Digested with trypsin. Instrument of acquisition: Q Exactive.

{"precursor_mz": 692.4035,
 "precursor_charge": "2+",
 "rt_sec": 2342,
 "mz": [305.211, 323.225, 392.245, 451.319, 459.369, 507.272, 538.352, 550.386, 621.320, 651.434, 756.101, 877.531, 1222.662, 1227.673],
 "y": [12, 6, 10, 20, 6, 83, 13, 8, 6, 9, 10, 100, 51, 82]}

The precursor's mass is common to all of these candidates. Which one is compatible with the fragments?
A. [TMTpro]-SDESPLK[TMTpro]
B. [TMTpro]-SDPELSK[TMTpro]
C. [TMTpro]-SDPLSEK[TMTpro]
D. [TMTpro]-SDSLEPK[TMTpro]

B, peptide [TMTpro]-SDPELSK[TMTpro].

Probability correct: 0.99
Peak labels: y5 (877.53) | b2 (507.27) | y1 (451.32) | y2 (538.35) | intact tag (305.21) | b1 (392.25) | y3 (651.43)